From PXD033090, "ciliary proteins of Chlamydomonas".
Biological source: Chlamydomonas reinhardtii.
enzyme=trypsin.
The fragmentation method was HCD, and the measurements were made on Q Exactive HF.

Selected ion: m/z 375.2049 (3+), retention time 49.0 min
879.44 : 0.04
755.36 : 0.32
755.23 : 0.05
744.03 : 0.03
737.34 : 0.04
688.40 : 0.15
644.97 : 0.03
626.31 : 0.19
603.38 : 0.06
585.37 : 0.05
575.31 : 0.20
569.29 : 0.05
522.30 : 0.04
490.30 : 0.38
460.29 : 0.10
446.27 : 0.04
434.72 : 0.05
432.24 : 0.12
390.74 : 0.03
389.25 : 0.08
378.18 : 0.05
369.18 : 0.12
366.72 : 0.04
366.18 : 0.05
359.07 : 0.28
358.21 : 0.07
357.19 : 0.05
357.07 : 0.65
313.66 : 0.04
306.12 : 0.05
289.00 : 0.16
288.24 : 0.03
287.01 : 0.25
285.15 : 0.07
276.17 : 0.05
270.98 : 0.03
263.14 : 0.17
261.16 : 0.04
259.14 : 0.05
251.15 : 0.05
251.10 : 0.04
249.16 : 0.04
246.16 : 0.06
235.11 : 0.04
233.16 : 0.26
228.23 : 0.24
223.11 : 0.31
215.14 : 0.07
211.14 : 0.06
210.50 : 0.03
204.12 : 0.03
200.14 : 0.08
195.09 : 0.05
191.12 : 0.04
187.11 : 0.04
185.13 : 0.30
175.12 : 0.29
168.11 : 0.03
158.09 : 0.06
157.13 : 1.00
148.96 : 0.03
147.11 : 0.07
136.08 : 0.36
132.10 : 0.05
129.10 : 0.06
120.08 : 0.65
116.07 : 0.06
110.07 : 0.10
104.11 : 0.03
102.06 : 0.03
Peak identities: 157.13 is a2, 755.36 is y6, 185.13 is b2, 175.12 is y1, 626.31 is y5, 432.24 is y3, 369.18 is y6-H2O²⁺, 110.07 is H immonium, 285.15 is y4²⁺, 246.16 is y2, 158.09 is y1-NH3, 378.18 is y6²⁺, 569.29 is y4, 434.72 is y7²⁺, 313.66 is y5²⁺, 737.34 is y6-H2O, 102.06 is E immonium
Peptide matches:
1) ALAIEGHWAR (very high, 99%)
Elemental formula: C51H78N16O13 | Cleavages seen: 8 of 9 | Residues the ladder does not order: A1-L2